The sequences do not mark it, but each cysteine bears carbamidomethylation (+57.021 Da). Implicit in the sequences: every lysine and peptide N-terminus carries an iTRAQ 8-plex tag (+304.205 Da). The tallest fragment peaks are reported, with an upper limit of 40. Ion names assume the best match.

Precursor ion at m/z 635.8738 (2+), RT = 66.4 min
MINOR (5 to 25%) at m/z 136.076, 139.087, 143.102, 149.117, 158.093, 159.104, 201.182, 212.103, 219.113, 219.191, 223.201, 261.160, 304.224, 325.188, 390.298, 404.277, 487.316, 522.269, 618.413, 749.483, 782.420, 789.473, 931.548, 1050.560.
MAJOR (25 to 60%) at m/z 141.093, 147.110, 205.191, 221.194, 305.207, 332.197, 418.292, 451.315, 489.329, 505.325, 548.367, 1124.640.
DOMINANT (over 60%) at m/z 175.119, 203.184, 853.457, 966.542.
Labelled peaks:
y1 +R: 175.119
y4 +FAE: 522.269
y6 +FL: 782.420
y7 +A: 853.457
b1 +L: 418.292
b2 +A: 489.329
b4 +FL: 749.483
y1-NH3: 158.093
a1: 390.298
int. AFL: 332.197
Hits:
- LAFLFAER 95%
PTMs: only the fixed ones | Precursor mass error: -4.5 ppm | Intensity explained: 31% | Cleavages seen: 4 of 7 | Termini: one end was not made by the enzyme | Order taken from the database: F3-L4, F5-E7

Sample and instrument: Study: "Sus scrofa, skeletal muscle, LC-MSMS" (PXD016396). The analysed material came from Sus scrofa domesticus. Conditions of this sample: run type: fraction series; strain: Duroc x Landrace x Large White crossbred; material: longissimus dorsi skeletal muscle; multiplexed diets: control (1.31% lysine), lysine deficiency (0.83% lysine), lysine rescue, pooled reference; fraction: 14. The protease here was trypsin. Fragmentation by HCD; spectra measured on Orbitrap Fusion.